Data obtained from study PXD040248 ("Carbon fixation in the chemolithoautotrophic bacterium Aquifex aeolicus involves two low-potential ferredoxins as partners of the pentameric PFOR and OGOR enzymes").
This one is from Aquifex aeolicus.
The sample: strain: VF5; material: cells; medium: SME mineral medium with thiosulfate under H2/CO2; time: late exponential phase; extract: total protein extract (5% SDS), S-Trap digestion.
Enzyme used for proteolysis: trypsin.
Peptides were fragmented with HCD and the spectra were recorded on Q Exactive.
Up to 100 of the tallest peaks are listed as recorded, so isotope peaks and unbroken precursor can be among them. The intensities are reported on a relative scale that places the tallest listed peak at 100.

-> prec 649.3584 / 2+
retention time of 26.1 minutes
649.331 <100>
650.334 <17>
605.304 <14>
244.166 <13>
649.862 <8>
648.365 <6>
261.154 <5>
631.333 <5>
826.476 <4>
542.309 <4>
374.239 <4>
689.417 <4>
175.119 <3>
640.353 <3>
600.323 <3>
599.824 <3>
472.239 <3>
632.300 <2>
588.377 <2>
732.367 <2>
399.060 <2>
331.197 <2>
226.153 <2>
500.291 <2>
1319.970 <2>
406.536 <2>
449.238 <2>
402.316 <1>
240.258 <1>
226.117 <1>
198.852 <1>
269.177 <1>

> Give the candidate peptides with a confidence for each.
* VDKEHTTIIGGK [0.99]

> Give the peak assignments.
261.154 -> y3 | 826.476 -> y8 | 542.309 -> y10 2+ | 374.239 -> y4 | 689.417 -> y7 | 640.353 -> prec-H2O 2+ | 600.323 -> y11 2+ isotope | 599.824 -> y11 2+ | 472.239 -> b4